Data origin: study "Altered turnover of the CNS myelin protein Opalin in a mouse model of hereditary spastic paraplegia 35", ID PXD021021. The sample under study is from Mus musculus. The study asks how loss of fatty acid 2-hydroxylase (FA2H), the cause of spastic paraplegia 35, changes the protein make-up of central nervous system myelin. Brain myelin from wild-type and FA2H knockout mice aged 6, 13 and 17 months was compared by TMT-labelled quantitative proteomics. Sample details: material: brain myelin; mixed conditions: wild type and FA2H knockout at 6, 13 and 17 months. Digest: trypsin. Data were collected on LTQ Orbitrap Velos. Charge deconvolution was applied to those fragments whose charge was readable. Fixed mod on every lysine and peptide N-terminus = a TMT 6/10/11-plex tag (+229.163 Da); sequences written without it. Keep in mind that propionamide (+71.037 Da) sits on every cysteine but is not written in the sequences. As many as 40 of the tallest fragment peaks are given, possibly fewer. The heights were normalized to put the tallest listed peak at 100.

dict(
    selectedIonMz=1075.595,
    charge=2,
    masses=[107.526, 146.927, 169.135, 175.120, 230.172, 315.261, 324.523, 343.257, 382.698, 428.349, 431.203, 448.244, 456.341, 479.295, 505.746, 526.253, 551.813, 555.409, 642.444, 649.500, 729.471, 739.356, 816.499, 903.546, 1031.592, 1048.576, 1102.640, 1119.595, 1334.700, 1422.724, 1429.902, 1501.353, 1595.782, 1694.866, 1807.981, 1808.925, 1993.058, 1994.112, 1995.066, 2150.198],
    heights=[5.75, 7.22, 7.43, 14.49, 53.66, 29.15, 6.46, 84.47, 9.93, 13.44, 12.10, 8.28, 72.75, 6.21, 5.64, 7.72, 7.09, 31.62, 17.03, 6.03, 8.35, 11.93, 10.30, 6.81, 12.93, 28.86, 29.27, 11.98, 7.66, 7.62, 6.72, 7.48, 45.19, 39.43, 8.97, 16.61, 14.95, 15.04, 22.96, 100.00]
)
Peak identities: 175.120 [y(1)], 739.356 [y(5)], 1048.576 [y(8)], 1119.595 [y(9)], 1334.700 [y(11)], 1595.782 [y(14)], 1694.866 [y(15)], 343.257 [b(1)], 456.341 [b(2)], 555.409 [b(3)], 642.444 [b(4)], 729.471 [b(5)], 816.499 [b(6)], 903.546 [b(7)], 1031.592 [b(8)], 1102.640 [b(9)], 431.203 [y(3)-NH3], 315.261 [a(1)], 428.349 [a(2)], 2150.198 [prec], 230.172 [cleaved tag]
Proposed peptide: LIVSSSSQAPVIYQWSR
ID confidence: confident
Mods: only the fixed ones | Backbone bonds with an ion: 11 of 16 | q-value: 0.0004 | Protein: Leucine-rich repeat LGI family member 3 (Lgi3, Q8K406) | Protein's organism: Mus musculus | Precursor neutral mass: 2149.175 Da | Order not shown by the fragments: P10-I12, Y13-S16